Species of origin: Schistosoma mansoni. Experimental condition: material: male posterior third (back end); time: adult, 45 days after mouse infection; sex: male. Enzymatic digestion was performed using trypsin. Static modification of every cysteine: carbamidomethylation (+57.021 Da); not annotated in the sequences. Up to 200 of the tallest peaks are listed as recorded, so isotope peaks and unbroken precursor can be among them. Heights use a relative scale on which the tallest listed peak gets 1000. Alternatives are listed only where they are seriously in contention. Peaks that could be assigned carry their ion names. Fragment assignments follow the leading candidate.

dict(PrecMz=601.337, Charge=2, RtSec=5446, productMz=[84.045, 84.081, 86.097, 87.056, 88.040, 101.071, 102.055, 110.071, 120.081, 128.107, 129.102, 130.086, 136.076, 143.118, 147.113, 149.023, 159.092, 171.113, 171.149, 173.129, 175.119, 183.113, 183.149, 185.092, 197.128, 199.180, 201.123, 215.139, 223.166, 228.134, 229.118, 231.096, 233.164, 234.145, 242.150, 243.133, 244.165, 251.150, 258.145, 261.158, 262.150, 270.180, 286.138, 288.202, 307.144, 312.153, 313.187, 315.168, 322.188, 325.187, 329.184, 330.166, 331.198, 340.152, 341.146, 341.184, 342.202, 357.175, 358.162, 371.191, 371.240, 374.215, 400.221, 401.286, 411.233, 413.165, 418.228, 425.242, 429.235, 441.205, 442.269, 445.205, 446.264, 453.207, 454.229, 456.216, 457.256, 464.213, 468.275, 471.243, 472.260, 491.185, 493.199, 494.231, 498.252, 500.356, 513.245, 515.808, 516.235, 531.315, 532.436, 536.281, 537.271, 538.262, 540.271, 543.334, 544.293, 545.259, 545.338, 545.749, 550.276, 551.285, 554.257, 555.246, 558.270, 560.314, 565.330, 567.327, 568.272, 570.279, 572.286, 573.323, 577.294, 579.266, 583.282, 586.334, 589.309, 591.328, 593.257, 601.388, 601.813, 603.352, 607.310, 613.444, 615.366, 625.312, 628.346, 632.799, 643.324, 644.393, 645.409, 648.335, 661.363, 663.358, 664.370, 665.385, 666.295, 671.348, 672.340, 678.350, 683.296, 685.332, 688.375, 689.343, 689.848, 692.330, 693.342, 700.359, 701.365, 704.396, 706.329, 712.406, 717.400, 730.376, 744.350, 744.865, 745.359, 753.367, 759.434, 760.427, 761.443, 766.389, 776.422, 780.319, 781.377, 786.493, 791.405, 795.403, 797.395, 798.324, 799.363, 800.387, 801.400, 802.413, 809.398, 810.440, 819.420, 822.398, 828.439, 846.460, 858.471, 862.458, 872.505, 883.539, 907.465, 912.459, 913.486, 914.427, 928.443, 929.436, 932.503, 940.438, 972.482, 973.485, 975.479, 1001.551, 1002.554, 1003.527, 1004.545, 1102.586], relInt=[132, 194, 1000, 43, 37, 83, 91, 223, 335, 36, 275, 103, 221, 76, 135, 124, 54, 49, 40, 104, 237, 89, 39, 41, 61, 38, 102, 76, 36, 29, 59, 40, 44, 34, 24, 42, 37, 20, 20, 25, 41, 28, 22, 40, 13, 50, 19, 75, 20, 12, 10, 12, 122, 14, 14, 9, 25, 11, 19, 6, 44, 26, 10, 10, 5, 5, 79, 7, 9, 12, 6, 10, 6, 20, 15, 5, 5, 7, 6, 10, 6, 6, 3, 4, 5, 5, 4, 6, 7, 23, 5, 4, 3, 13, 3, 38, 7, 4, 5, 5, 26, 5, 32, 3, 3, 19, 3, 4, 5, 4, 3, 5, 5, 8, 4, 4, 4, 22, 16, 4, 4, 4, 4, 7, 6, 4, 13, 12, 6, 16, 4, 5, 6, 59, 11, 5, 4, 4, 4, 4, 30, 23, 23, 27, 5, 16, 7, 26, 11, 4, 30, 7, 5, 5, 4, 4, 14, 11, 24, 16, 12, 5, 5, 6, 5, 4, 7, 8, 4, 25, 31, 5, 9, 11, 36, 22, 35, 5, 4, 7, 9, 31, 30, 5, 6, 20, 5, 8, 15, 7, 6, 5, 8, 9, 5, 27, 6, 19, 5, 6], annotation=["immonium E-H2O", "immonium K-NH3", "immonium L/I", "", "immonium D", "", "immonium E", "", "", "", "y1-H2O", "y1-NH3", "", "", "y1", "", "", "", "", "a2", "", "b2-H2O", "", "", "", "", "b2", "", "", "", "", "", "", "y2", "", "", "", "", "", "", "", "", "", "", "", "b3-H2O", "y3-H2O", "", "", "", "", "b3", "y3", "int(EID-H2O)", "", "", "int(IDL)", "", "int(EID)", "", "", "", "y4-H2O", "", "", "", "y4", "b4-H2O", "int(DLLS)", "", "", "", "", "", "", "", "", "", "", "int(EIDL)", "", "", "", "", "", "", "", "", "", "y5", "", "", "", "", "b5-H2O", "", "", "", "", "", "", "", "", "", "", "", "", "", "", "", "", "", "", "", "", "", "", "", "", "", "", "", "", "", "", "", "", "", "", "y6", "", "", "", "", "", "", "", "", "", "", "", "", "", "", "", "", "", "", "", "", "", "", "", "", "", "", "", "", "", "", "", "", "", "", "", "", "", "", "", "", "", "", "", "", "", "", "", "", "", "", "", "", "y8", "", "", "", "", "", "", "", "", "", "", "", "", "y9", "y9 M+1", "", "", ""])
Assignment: VTEIDLLSPSK (high, 99%)
Modifications: none
Share of listed intensity explained: 42%
Bonds covered: 8 of 10